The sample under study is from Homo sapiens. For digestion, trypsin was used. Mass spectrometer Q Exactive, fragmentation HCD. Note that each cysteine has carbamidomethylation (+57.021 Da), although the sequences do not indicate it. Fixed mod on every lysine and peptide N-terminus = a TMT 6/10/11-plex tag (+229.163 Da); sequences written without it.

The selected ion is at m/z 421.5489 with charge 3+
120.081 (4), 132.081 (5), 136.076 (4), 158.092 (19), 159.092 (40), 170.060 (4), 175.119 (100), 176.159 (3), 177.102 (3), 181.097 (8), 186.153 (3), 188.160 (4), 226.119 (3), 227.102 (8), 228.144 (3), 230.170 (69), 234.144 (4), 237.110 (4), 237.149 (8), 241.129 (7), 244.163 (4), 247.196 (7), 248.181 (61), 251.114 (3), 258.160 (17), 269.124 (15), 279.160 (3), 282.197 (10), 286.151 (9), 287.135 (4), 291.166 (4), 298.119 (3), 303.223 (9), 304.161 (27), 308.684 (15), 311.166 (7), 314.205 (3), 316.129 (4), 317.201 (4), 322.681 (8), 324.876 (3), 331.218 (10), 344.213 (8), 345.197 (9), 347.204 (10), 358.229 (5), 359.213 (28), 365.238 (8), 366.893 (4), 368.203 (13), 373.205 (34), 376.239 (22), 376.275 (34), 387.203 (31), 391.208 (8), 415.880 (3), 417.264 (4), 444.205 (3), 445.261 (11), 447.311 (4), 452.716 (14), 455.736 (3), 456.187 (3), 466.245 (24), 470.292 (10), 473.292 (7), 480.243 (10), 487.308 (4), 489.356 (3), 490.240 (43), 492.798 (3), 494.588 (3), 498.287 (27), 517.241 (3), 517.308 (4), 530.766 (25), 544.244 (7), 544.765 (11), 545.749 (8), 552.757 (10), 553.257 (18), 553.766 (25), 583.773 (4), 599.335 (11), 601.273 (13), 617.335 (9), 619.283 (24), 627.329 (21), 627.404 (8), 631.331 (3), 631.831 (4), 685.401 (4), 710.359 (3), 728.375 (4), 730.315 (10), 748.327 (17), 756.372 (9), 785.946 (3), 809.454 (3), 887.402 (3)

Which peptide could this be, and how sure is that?
EREEWER [very strong, 99%]

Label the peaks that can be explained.
m/z 158.092: y1-17
m/z 159.092: W immonium
m/z 175.119: y1
m/z 230.170: tag ion
m/z 237.110: y3-17^2+
m/z 258.160: b2^2+
m/z 286.151: y2-18
m/z 287.135: y2-17
m/z 298.119: internal EW-18
m/z 304.161: y2
m/z 316.129: internal EW
m/z 322.681: b3^2+
m/z 331.218: a1
m/z 359.213: b1
m/z 387.203: b4^2+
m/z 444.205: y6-17^2+
m/z 452.716: y6^2+
m/z 480.243: b5^2+
m/z 490.240: y3
m/z 498.287: b2-17
m/z 544.765: b6^2+
m/z 601.273: y4-18
m/z 619.283: y4
m/z 627.329: b3-17
m/z 730.315: y5-18
m/z 748.327: y5
m/z 756.372: b4-17
m/z 887.402: y6-17

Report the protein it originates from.
CLK4-associating serine/arginine rich protein (CLASRP, Q8N2M8), residues 633 to 639.